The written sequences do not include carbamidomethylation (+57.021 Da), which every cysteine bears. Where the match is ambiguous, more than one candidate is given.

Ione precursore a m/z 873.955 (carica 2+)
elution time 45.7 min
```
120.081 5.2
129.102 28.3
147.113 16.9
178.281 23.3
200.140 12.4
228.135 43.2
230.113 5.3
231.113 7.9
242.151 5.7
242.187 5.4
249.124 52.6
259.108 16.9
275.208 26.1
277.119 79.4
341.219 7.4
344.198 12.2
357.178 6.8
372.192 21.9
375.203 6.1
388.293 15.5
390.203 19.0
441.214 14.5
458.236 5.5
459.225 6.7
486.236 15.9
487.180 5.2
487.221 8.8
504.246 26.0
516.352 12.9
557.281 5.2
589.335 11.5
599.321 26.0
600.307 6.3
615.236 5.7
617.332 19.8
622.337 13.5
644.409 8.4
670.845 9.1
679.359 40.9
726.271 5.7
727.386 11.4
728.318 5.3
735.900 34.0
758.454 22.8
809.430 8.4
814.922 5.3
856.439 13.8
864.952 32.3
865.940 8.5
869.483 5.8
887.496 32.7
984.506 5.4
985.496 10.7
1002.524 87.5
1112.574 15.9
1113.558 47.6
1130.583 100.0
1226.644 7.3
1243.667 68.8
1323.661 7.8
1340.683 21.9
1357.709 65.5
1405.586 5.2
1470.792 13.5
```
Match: EFLNLQDENQQLKK, probability 0.99
Modifications: none; Chemical formula: C76H123N21O26; Calculated monoisotopic mass: 1745.8948 Da; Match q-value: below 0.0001; Protein: RUN and FYVE domain-containing protein 2 (RUFY2, Q8WXA3); Residues: 486-499; Organism: Homo sapiens; Observed mass: 1745.895 Da
Annotation: Imm-F at 120.08, y1-H2O+ at 129.10, y1+ at 147.11, int LN-CO at 200.14, int LN at 228.14, int LQ at 242.15, int LK at 242.19, a2+ at 249.12, b2-H2O+ at 259.11, y2+ at 275.21, b2+ at 277.12, int LNL at 341.22, int LQD at 357.18, b3-H2O+ at 372.19, int FLN at 375.20, y3+ at 388.29, b3+ at 390.20, b4-H2O+ at 486.24, int QDEN at 487.18, b4-NH3+ at 487.22, b4+ at 504.25, y4+ at 516.35, y9-NH3++ at 557.28, a5+ at 589.34, b5-H2O+ at 599.32, b5-NH3+ at 600.31, b5+ at 617.33, y10++ at 622.34, y5+ at 644.41, y11-NH3++ at 670.85, y11++ at 679.36, y12++ at 735.90, y6+ at 758.45, y13++ at 809.43, prec-H2O++ at 864.95, y7-H2O+ at 869.48, y7+ at 887.50, y8-H2O+ at 984.51, y8-NH3+ at 985.50, y8+ at 1002.52, y9-H2O+ at 1112.57, y9-NH3+ at 1113.56, y9+ at 1130.58, y10-NH3+ at 1226.64, y10+ at 1243.67, y11-NH3+ at 1340.68, y11+ at 1357.71, y12+ at 1470.79

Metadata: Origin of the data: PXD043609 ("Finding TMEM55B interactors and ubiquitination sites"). Organism: Homo sapiens. Experimental condition: strain: U2OS; material: cells; genotype: overexpression of TMEM55B-GFP; extract: GFP immunoprecipitation, gel bands. Protein digestion was performed with trypsin. Run on Orbitrap Fusion Lumos, fragmented with HCD.